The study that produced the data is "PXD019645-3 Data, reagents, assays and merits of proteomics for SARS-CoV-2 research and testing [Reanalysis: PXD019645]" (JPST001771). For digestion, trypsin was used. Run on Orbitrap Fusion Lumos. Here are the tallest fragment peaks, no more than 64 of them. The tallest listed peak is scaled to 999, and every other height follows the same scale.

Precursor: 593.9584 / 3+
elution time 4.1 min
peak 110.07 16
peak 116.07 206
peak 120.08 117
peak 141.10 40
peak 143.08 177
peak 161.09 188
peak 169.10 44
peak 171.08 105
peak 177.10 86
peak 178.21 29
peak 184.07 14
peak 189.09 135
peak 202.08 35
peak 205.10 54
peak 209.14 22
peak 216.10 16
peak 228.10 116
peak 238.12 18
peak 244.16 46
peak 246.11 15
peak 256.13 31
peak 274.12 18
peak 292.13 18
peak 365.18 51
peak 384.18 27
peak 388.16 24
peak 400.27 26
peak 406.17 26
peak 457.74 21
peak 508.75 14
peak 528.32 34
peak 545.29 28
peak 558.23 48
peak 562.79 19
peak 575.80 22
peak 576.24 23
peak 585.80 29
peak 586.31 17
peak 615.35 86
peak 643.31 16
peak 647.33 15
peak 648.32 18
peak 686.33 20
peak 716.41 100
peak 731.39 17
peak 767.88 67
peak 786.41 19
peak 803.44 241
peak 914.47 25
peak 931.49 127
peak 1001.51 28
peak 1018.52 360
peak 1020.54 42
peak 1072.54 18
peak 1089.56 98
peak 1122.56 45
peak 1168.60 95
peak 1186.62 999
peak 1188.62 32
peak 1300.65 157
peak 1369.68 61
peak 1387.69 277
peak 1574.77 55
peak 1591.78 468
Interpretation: STGFSNPASQSTSQRPK
Confidence in the match: 99%
PTMs: none
Molecular formula: C73H118N24O28
Calculated mass: 1778.8547 Da
Precursor error: -0.8 ppm
Bonds covered: 14 of 16
Measured neutral mass: 1778.853 Da
Order not fixed by the main ion series: S1-T2, P16-K17
Marked peaks:
120.08: immonium F
141.10: PA-CO internal
161.09: a2+
169.10: PA internal
171.08: b2-H2O+
177.10: GF-CO internal
184.07: SN-H2O internal
189.09: b2+
202.08: SN internal
205.10: GF internal
216.10: SQ internal
228.10: b3-H2O+
238.12: PAS-H2O internal
244.16: y2+
246.11: b3+
256.13: PAS internal
400.27: y3+
457.74: y8-NH3++
528.32: y4+
545.29: y10++
576.24: b6-H2O+
615.35: y5+
716.41: y6+
767.88: y14++
786.41: y7-NH3+
803.44: y7+
914.47: y8-NH3+
931.49: y8+
1001.51: y9-NH3+
1018.52: y9+
1072.54: y10-NH3+
1089.56: y10+
1168.60: y11-H2O+
1186.62: y11+
1300.65: y12+
1369.68: y13-H2O+
1387.69: y13+
1591.78: y15+